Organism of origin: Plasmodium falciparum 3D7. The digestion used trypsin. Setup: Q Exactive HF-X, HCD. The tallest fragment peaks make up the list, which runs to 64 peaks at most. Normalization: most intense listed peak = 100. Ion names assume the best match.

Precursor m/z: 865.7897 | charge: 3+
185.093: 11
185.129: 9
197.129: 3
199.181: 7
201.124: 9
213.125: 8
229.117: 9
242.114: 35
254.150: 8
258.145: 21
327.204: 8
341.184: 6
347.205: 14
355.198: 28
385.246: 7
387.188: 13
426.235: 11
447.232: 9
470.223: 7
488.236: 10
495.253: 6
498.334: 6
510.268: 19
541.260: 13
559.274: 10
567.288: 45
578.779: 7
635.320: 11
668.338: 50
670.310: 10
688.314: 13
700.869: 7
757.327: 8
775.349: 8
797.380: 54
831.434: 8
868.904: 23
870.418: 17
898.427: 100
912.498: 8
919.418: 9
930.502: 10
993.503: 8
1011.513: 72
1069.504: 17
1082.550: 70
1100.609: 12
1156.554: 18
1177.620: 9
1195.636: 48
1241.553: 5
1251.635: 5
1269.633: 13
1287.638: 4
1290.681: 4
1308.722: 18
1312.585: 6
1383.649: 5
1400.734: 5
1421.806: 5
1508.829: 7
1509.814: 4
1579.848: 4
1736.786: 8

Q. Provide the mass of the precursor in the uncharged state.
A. With 1.00728 as the proton mass, (m/z − 1.00728) × 3 = 2594.347 Da.

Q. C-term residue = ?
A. Arginine, symbol R.

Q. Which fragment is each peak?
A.
  347.205 y3+
  510.268 y4+
  567.288 y5+
  668.338 y6+
  797.380 y7+
  898.427 y8+
  1011.513 y9+
  1082.550 y10+
  1195.636 y11+
  1308.722 y12+
  1421.806 y13+
  1508.829 y14+
  258.145 b3+
  387.188 b4+
  488.236 b5+
  559.274 b6+
  688.314 b7+
  775.349 b8+
  1287.638 b13+
  1400.734 b14+
  993.503 y9-H2O+
  1177.620 y11-H2O+
  470.223 b5-H2O+
  541.260 b6-H2O+
  670.310 b7-H2O+
  870.418 b9-H2O+
  1156.554 b12-H2O+
  1269.633 b13-H2O+
  185.129 int(IA)
  201.124 int(SI)
  229.117 int(VE)
  385.246 int(ASLI)

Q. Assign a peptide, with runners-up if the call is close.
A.
#1 SAVETAESIQASLIIALTETGYTAR - confident, 99%

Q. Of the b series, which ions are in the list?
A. b3, b4, b5, b6, b7, b8, b13 and b14.

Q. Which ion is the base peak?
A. The peak at m/z 898.427 is y8+: the last 8 residues (TETGYTAR), charge 1+.